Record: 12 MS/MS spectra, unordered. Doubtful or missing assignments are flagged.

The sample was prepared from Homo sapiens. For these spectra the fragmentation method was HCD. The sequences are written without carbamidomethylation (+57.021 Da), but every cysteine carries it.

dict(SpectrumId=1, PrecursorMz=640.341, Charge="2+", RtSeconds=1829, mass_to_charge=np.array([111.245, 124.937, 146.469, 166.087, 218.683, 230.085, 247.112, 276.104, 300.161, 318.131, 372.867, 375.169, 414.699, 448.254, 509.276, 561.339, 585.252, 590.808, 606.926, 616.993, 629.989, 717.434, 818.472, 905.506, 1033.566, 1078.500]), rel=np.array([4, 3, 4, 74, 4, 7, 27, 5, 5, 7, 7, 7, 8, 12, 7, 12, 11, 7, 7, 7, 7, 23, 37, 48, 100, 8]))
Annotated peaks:
- y4, 448.254
- y5 +L, 561.339
- y7 +GV, 717.434
- y8 +T, 818.472
- y9 +S, 905.506
- y10 +Q, 1033.566
- y11++ +M[+15.9949], 590.808
- b2 +VM[+15.9949], 247.112
- b3 +Q, 375.169
- internal-M[+15.9949]Q, 276.104
Possible sequences:
  VM[+15.9949]QSTGVLTATR (0.99)
Calculated monoisotopic mass: 1278.6602 Da
Residues the ladder does not order: G6-V7, T9-R12

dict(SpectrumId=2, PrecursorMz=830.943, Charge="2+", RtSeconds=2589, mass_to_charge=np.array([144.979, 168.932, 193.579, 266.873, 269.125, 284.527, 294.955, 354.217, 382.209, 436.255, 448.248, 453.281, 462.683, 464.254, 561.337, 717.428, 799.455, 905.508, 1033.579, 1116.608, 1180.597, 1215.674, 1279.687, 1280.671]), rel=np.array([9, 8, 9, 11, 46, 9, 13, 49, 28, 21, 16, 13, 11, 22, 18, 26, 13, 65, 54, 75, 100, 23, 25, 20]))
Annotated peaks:
- y4, 448.248
- y5 +L, 561.337
- y7 +GV, 717.428
- y9 +ST, 905.508
- y10 +Q, 1033.579
- y11 +M[+15.9949], 1180.597
- y12 +V, 1279.687
- b3 +GPN, 269.125
- b4 +L, 382.209
- y11-CH4SO, 1116.608
- y12-CH4SO, 1215.674
- b5-NH3, 464.254
- a4, 354.217
Possible sequences:
  GPNLVM[+15.9949]QSTGVLTATR (0.99)
Calculated monoisotopic mass: 1659.8614 Da
Residues the ladder does not order: G1-N3, S8-T9, G10-V11, T13-R16

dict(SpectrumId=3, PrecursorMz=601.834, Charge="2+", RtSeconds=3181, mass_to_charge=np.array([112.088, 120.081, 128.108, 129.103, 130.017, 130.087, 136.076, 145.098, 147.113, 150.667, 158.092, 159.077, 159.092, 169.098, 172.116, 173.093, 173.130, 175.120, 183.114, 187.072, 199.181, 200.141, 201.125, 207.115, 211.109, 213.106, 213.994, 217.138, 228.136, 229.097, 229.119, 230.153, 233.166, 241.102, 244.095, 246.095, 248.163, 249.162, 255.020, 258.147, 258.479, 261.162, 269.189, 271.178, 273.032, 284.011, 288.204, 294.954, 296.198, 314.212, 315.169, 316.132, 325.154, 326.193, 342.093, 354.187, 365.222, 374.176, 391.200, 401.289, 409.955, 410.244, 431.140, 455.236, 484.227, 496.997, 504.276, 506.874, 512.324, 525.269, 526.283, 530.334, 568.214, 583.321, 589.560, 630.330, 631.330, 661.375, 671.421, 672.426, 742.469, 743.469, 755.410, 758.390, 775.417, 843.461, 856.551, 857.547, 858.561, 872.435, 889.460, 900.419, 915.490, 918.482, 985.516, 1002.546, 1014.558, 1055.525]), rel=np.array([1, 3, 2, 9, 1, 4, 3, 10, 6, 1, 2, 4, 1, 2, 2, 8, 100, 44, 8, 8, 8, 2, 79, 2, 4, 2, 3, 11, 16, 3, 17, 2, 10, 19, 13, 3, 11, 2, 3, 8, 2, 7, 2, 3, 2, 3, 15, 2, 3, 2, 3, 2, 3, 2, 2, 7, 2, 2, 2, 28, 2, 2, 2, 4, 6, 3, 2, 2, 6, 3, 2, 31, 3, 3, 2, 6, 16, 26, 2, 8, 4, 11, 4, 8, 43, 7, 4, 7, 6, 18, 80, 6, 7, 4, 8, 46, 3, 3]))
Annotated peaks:
- y1 +R, 175.120
- y2 +I, 288.204
- y3 +L, 401.289
- y4 +E, 530.334
- y5 +M, 661.375
- y6 +N, 775.417
- y7 +N, 889.460
- y8 +L, 1002.546
- b2 +SL, 201.125
- b3 +L, 314.212
- y1-NH3, 158.092
- y2-NH3, 271.178
- y4-H2O, 512.324
- y6-NH3, 758.390
- y7-NH3, 872.435
- y8-NH3, 985.516
- b2-H2O, 183.114
- b3-H2O, 296.198
- b4-H2O, 410.244
- b5-NH3, 525.269
- a2, 173.130
- internal-LN-CO, 200.141
- internal-LN, 228.136
- internal-NM, 246.095
- internal-MEL, 374.176
- immonium R-NH3, 112.088
Possible sequences:
  SLLNNMELIR (0.99)
Calculated monoisotopic mass: 1201.6489 Da
Residues the ladder does not order: S1-L2

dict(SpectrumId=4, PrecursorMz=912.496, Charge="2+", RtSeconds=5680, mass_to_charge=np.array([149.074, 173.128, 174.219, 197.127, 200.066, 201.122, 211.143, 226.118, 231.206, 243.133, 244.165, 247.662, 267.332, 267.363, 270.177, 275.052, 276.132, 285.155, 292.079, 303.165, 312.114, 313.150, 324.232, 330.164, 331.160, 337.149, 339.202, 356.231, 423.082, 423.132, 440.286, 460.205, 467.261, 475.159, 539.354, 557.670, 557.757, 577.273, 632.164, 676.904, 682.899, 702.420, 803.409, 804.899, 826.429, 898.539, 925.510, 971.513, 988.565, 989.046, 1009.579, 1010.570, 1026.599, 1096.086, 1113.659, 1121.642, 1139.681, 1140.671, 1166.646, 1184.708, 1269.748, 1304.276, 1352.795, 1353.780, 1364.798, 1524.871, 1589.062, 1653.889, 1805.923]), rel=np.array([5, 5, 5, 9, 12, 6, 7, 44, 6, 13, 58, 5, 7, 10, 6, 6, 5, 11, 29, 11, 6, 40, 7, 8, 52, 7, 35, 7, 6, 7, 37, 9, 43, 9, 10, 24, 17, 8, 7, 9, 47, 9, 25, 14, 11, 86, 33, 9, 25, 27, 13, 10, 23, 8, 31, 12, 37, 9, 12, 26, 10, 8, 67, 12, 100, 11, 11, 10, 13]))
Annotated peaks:
- y2 +PK, 244.165
- y4 +PV, 440.286
- y5 +V, 539.354
- y6 +Y, 702.420
- y8 +PV, 898.539
- y9 +Q, 1026.599
- y10 +I, 1139.681
- y12 +PQ, 1364.798
- y12++, 682.899
- b3 +[+43.0058]-SSL, 331.160
- b4 +E, 460.205
- y9-NH3, 1009.579
- b2-H2O, 200.066
- b3-H2O, 313.150
- a3, 303.165
- internal-SL-CO, 173.128
- internal-PV, 197.127
- internal-SL, 201.122
- internal-PQ, 226.118
- internal-LE, 243.133
- internal-SLE, 330.164
- internal-PQI, 339.202
- internal-PQIQ, 467.261
Possible sequences:
  [+43.0058]-SSLEPQIQPVYVPVPK (0.99)
Calculated monoisotopic mass: 1822.9829 Da
Residues the ladder does not order: S1-L3, P5-Q6, P9-V10, P13-V14, P15-K16

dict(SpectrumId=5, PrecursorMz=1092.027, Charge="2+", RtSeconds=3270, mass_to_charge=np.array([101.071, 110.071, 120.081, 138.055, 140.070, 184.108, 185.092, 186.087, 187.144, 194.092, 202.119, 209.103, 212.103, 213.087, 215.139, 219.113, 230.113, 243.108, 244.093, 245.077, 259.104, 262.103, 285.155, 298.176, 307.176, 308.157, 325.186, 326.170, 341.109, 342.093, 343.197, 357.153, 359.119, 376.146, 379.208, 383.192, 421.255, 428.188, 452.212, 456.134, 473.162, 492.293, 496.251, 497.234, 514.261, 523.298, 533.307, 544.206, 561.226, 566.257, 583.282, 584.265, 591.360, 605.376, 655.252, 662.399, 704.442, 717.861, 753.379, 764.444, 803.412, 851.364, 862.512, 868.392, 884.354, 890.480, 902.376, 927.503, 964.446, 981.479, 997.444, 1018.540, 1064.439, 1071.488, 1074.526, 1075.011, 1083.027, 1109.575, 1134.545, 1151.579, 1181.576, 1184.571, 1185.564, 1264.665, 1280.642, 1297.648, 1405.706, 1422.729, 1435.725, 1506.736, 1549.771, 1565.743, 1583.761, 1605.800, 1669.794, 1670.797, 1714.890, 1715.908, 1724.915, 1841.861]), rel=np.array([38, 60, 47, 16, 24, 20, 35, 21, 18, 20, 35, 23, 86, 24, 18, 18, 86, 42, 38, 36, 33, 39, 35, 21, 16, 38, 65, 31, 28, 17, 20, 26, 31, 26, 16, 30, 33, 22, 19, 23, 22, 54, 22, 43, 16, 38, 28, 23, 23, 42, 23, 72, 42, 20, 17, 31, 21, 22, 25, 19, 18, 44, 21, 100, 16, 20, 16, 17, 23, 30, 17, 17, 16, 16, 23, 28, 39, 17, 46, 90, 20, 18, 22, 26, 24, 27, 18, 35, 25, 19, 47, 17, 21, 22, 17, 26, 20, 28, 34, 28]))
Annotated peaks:
- y2 +QD, 262.103
- y3 +N, 376.146
- y5 +AN, 561.226
- y8 +HAV, 868.392
- y9 +I, 981.479
- y11 +GL, 1151.579
- y12 +I, 1264.665
- y14 +GT, 1422.729
- y16 +SC, 1669.794
- b2 +QT, 230.113
- b3 +I, 343.197
- b5 +GN, 514.261
- y2-H2O, 244.093
- y2-NH3, 245.077
- y3-NH3, 359.119
- y4-NH3, 473.162
- y8-NH3, 851.364
- y9-NH3, 964.446
- y11-NH3, 1134.545
- y14-NH3, 1405.706
- y15-NH3, 1565.743
- b2-H2O, 212.103
- b2-NH3, 213.087
- b3-H2O, 325.186
- b3-NH3, 326.170
- b4-NH3, 383.192
- b5-H2O, 496.251
- b5-NH3, 497.234
- b6-H2O, 583.282
- b6-NH3, 584.265
- b11-H2O, 1071.488
- b12-H2O, 1184.571
- b12-NH3, 1185.564
- b13-H2O, 1297.648
- b14-H2O++, 717.861
- b15-NH3, 1506.736
- b15-H2O++, 753.379
- b16-NH3, 1605.800
- b16-NH3++, 803.412
- a1, 101.071
- a2, 202.119
- prec-H2O++, 1083.027
- internal-AN, 186.087
- internal-TI-CO, 187.144
- internal-HA, 209.103
- internal-TI, 215.139
- internal-NQ, 243.108
- internal-GNS, 259.104
- internal-IGN, 285.155
- internal-NNQ, 357.153
- internal-HAVA, 379.208
- internal-GLIH, 421.255
- internal-ANNQ, 428.188
- immonium H, 110.071
- y16 13C, 1670.797
Possible sequences:
  QTIGNSCGTIGLIHAVANNQD (0.99)
Calculated monoisotopic mass: 2182.0437 Da
Residues the ladder does not order: Q1-T2, G4-N5, S6-C7, G8-T9, G11-L12, H14-V16, A17-N18, Q20-D21

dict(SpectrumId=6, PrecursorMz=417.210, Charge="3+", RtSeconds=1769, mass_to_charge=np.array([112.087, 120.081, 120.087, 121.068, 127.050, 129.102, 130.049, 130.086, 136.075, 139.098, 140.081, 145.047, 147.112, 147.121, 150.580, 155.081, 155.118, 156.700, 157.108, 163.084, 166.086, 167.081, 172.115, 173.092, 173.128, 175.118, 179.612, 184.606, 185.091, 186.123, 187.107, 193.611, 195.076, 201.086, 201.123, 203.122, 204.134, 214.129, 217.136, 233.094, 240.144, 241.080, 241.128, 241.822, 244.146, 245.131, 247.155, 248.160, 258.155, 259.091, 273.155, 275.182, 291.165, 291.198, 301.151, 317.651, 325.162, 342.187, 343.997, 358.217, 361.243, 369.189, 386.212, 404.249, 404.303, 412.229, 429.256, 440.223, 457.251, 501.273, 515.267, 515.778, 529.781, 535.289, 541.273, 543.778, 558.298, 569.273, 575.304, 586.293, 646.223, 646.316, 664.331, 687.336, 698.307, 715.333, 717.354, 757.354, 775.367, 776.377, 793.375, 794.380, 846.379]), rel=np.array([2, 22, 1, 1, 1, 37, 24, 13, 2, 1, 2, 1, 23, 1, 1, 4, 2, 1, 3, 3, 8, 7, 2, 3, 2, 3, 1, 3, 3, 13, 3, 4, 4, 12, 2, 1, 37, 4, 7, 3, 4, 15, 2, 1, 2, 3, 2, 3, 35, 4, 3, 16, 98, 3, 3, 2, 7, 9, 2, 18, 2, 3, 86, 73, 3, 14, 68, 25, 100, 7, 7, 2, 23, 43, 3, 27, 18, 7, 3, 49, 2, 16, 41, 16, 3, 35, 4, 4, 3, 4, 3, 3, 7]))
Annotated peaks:
- y1 +K, 147.112
- y2 +G, 204.134
- y3 +S, 291.165
- y4 +L, 404.249
- y5 +M, 535.289
- y6 +E, 664.331
- y7 +E, 793.375
- b2 +RT, 258.155
- b3 +Q, 386.212
- b3++, 193.611
- b4 +A, 457.251
- b5 +E, 586.293
- b6 +E, 715.333
- b7 +M, 846.379
- y1-H2O, 129.102
- y1-NH3, 130.086
- y2-H2O, 186.123
- y2-NH3, 187.107
- y3-H2O, 273.155
- y6-H2O, 646.316
- y7-H2O, 775.367
- b2-H2O, 240.144
- b2-NH3, 241.128
- b2-NH3++, 121.068
- b3-NH3, 369.189
- b3-H2O++, 184.606
- b4-NH3, 440.223
- b6-NH3, 698.307
- a3, 358.217
- a4, 429.256
- a5, 558.298
- a6, 687.336
- internal-AE-CO, 173.092
- internal-LS-CO, 173.128
- internal-AE, 201.086
- internal-LS, 201.123
- internal-ML-CO, 217.136
- internal-EE-H2O, 241.080
- internal-ML, 245.131
- internal-EE, 259.091
- internal-TQA, 301.151
- immonium R-NH3, 112.087
Possible sequences:
  RTQAEEMLSGK (0.99)
Calculated monoisotopic mass: 1248.6132 Da
Residues the ladder does not order: R1-T2

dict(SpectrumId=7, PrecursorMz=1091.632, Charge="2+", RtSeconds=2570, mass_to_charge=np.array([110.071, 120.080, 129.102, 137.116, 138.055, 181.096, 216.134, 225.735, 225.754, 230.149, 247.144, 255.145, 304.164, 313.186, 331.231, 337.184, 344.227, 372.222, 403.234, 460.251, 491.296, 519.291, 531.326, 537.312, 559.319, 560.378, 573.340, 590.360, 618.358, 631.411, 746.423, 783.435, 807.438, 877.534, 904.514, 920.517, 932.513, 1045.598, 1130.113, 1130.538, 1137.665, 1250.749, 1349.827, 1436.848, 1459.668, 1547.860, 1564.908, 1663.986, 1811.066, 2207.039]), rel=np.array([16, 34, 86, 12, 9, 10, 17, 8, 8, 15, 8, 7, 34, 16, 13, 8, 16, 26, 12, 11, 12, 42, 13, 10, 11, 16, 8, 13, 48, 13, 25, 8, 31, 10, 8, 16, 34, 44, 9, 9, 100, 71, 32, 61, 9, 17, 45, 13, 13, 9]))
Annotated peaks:
- y3 +LAK, 331.231
- y5 +TK, 560.378
- y6 +A, 631.411
- y8 +FV, 877.534
- y10 +PY, 1137.665
- y11 +L, 1250.749
- y12 +V, 1349.827
- y13 +S, 1436.848
- y14 +Q, 1564.908
- y15 +V, 1663.986
- y16 +F, 1811.066
- b2 +SK, 216.134
- b4 +GV, 372.222
- b5 +F, 519.291
- b6 +V, 618.358
- b7 +Q, 746.423
- b9 +SV, 932.513
- b10 +L, 1045.598
- y1-H2O, 129.102
- y14-NH3, 1547.860
- b3-H2O, 255.145
- a4, 344.227
- a5, 491.296
- internal-TK, 230.149
- internal-VF, 247.144
- internal-GVF, 304.164
- internal-GVFV, 403.234
- immonium F, 120.080
Possible sequences:
  SKGVFVQSVLPYFVATKLAK (0.99)
Calculated monoisotopic mass: 2181.2562 Da
Residues the ladder does not order: S1-K2, G3-V4, P11-Y12, F13-V14, T16-K17, L18-K20

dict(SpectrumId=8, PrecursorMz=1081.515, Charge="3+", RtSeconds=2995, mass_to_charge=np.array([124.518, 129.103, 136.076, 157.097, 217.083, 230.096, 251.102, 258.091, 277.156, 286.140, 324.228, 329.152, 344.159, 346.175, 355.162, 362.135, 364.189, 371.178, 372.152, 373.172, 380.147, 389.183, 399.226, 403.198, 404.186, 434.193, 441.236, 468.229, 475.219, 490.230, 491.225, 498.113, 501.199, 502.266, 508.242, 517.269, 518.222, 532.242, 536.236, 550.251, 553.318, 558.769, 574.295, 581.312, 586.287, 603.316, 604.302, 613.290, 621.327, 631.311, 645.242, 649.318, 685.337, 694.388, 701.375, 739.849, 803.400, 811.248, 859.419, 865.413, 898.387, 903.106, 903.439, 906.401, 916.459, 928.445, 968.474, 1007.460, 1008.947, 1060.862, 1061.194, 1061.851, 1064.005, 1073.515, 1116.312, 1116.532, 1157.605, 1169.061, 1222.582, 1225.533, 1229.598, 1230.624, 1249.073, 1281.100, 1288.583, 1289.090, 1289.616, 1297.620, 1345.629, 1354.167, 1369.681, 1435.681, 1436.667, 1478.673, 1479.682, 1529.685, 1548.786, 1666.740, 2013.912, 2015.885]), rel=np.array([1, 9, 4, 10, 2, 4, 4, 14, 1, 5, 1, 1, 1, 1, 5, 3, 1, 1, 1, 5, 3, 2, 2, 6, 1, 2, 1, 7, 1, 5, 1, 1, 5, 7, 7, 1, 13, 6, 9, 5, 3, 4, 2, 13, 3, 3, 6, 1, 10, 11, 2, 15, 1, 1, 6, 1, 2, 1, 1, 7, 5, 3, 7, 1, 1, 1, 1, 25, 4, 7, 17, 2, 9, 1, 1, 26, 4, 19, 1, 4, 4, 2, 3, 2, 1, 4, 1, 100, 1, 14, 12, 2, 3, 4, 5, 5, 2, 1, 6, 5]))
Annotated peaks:
- y5, 517.269
- y6 +G, 574.295
- y9 +ASA, 803.400
- y12++ +PSE, 558.769
- y15 +PGV, 1369.681
- y15++, 685.337
- y16 +C, 1529.685
- y17 +H, 1666.740
- y20 +PSY, 2013.912
- y20++, 1007.460
- y23++ +PLL, 1169.061
- y24++ +C, 1249.073
- y25++ +P, 1297.620
- y26++ +L, 1354.167
- b2 +GV, 157.097
- b3 +E, 286.140
- b4 +S, 373.172
- b5 +Y, 536.236
- b6 +L, 649.318
- b8 +PC, 906.401
- b10 +PL, 1116.532
- b19++, 1064.005
- b28++, 1435.681
- y12-NH3++, 550.251
- y25-H2O++, 1288.583
- y25-NH3++, 1289.090
- y26-NH3++, 1345.629
- b4-H2O, 355.162
- b5-H2O, 518.222
- b6-H2O, 631.311
- b16-H2O++, 928.445
- a2, 129.103
- a5, 508.242
- a6, 621.327
- internal-ES, 217.083
- internal-PC-CO, 230.096
- internal-SY, 251.102
- internal-PC, 258.091
- internal-YL, 277.156
- internal-PLL, 324.228
- internal-SYL-H2O, 346.175
- internal-ESY-H2O, 362.135
- internal-SYL, 364.189
- internal-ESY, 380.147
- internal-LPCP, 468.229
- internal-PCPLL, 581.312
- internal-PSYHC, 645.242
- immonium Y, 136.076
Possible sequences:
  GVESYLPCPLLPSYHCPGVPSEASAGSGTPR (0.99)
Calculated monoisotopic mass: 3241.5172 Da
Residues the ladder does not order: G1-V2, P9-L10, P12-Y14, P17-V19, P20-E22, A23-A25, S27-G28, T29-R31

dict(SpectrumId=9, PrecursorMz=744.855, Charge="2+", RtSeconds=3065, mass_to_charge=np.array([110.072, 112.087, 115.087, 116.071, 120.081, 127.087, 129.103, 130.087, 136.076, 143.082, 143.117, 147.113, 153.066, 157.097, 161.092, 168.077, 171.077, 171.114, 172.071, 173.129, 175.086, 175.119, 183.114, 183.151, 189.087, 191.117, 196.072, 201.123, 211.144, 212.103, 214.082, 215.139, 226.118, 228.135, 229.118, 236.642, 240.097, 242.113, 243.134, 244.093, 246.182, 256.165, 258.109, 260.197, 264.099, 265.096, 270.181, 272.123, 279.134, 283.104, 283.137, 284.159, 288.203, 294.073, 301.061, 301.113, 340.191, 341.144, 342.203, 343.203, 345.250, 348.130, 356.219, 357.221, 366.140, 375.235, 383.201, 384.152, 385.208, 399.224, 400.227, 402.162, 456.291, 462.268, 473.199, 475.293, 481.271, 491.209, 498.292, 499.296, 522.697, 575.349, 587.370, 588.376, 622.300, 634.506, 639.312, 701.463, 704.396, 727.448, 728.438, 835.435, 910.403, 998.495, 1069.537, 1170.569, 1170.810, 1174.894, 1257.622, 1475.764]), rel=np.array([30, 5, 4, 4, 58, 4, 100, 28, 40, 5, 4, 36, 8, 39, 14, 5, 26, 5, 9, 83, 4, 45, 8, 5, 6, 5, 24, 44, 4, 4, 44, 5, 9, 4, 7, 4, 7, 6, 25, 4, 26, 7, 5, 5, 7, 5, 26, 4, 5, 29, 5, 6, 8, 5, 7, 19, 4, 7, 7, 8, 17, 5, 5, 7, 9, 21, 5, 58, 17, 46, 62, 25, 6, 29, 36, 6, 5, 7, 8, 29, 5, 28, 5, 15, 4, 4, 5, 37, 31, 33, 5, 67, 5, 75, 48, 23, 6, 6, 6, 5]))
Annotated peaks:
- y1 +R, 175.119
- y2 +L, 288.203
- y3 +S, 375.235
- y4 +S, 462.268
- y5 +L, 575.349
- y6 +E, 704.396
- y7 +M, 835.435
- y8 +Y, 998.495
- y9 +A, 1069.537
- y10 +T, 1170.569
- y11 +S, 1257.622
- b5, 491.209
- y3-H2O, 357.221
- b2-H2O, 214.082
- b3-H2O, 301.113
- b4-H2O, 402.162
- b5-H2O, 473.199
- immonium R-NH3, 112.087
- immonium Y, 136.076
Possible sequences:
  [+43.0058]-STSTAYMELSSLR (0.99)
Calculated monoisotopic mass: 1487.6926 Da
Residues the ladder does not order: S1-T2

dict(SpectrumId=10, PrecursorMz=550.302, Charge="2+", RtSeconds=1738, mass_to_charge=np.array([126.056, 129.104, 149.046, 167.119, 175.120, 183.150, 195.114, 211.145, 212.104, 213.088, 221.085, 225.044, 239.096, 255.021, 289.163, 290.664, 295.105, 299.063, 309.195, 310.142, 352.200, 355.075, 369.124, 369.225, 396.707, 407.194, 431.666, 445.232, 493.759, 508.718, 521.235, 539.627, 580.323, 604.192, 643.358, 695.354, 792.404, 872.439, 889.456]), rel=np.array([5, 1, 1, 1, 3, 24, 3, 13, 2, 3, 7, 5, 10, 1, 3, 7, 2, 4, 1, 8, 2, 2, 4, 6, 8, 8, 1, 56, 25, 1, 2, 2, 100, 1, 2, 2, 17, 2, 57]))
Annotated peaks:
- y1 +R, 175.120
- y3 +PP, 369.225
- y5 +PN, 580.323
- y5++, 290.664
- y6 +D, 695.354
- y7 +P, 792.404
- y7++, 396.707
- y8 +P, 889.456
- y8++, 445.232
- y9++ +P, 493.759
- b2 +LP, 211.145
- y3-NH3, 352.200
- a2, 183.150
- internal-PP-CO, 167.119
- internal-PP, 195.114
- internal-PN, 212.104
- internal-PD, 213.088
- internal-PPD, 310.142
- internal-PPPD, 407.194
- internal-PPDPN, 521.235
Possible sequences:
  LPPPDPNPPR (0.99)
Calculated monoisotopic mass: 1098.5822 Da
Residues the ladder does not order: P6-N7

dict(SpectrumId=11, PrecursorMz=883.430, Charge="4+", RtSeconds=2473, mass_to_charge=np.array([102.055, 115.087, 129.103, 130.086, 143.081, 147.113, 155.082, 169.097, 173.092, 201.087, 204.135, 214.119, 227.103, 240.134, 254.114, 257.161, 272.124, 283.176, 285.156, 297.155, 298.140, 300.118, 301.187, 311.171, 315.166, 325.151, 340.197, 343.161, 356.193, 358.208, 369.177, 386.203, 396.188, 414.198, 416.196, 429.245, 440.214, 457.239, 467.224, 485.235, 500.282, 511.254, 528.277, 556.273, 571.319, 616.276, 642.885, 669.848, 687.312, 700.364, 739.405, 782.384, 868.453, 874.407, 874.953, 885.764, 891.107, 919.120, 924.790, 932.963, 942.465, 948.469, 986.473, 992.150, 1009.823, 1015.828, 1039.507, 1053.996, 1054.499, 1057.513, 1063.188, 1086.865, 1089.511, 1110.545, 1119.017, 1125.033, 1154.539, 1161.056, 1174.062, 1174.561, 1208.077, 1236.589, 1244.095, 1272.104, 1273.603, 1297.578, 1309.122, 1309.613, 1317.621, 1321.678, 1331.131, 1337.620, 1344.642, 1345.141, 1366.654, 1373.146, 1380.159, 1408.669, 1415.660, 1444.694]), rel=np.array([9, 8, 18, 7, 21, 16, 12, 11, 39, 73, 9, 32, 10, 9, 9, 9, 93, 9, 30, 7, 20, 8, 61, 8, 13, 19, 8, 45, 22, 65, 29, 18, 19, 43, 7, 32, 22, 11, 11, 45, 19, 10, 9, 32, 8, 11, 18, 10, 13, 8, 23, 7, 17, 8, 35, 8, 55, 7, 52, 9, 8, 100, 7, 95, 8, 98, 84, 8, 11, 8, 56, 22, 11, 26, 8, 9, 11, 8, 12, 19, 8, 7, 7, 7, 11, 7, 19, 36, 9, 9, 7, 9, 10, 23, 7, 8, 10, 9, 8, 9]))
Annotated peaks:
- y1 +K, 147.113
- y2 +G, 204.135
- y3 +P, 301.187
- y4 +G, 358.208
- y5 +A, 429.245
- y6 +A, 500.282
- y7 +A, 571.319
- y9 +PA, 739.405
- y10 +E, 868.453
- y14, 1321.678
- y18++, 874.953
- y24++, 1174.062
- y27+++ +PAR, 891.107
- y28+++ +T, 924.790
- y29+++ +A, 948.469
- y30+++ +M, 992.150
- y31+++ +A, 1015.828
- y32+++ +A, 1039.507
- y33+++ +A, 1063.188
- y34+++ +A, 1086.865
- y35+++ +A, 1110.545
- b2 +AE, 201.087
- b3 +A, 272.124
- b4 +A, 343.161
- b5 +A, 414.198
- b6 +A, 485.235
- b7 +A, 556.273
- b8 +M, 687.312
- y1-H2O, 129.103
- y1-NH3, 130.086
- y3-H2O, 283.176
- y4-H2O, 340.197
- b3-H2O, 254.114
- b4-H2O, 325.151
- b5-H2O, 396.188
- b6-H2O, 467.224
- a2, 173.092
- a4, 315.166
- a5, 386.203
- a6, 457.239
- a7, 528.277
- internal-AA-CO, 115.087
- internal-AA, 143.081
- internal-PG, 155.082
- internal-PA, 169.097
- internal-AAA, 214.119
- internal-EP, 227.103
- internal-PAA, 240.134
- internal-AAAA, 285.156
- internal-AAGP, 297.155
- internal-EPA, 298.140
- internal-PAAA, 311.171
- internal-EPAA, 369.177
- immonium E, 102.055
- y24++ 13C, 1174.561
Possible sequences:
  AEAAAAAMATPARPGEAEDAAERPLQDEPAAAAGPGK isolated at M+1 (0.75)
  EAAAAAMATPARPGEAEDAAERPLQDEPAAAAAGPGK isolated at M+1 (0.15)

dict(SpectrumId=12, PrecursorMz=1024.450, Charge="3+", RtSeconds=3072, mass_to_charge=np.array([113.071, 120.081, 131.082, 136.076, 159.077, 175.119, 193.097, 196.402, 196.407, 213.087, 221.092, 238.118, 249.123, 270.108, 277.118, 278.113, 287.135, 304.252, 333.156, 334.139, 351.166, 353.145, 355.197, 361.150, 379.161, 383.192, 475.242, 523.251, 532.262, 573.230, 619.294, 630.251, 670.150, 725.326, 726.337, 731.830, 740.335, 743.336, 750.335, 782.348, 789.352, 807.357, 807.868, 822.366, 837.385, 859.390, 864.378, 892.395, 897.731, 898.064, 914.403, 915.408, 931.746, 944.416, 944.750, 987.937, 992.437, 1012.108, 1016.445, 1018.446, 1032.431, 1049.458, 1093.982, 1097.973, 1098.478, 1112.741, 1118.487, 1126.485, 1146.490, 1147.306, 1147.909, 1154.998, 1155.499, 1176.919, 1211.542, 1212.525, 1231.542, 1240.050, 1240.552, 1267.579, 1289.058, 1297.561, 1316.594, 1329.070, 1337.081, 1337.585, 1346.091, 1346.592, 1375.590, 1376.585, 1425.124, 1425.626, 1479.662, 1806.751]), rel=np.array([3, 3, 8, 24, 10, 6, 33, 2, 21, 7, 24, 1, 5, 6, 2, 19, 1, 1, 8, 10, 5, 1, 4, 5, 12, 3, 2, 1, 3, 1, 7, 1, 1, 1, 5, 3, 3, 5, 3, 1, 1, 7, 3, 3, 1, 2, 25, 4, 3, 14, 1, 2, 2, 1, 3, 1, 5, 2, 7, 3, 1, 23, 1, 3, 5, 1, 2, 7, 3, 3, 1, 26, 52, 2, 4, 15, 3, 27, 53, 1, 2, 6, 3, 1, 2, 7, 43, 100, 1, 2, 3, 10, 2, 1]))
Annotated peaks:
- y1 +R, 175.119
- y4 +GGW, 475.242
- y5 +G, 532.262
- y6 +S, 619.294
- y7 +M, 750.335
- y8 +G, 807.357
- y9 +G, 864.378
- y10 +Q, 992.437
- y11 +G, 1049.458
- y12 +Y, 1212.525
- y13 +Y, 1375.590
- b2 +GY, 221.092
- b3 +G, 278.113
- b4 +T, 379.161
- b13, 1267.579
- y8-H2O, 789.352
- y11-NH3, 1032.431
- b4-H2O, 361.150
- a2, 193.097
- a4, 351.166
- prec-H2O+++, 1018.446
- immonium Y, 136.076
Possible sequences:
  GYGTP[+15.9949]DGLGGYGRGGGGSGGYYGQGGMSGGGWR (0.90)
Calculated monoisotopic mass: 3070.3012 Da
Residues the ladder does not order: G1-Y2, P5-R13, G14-G20, G30-W32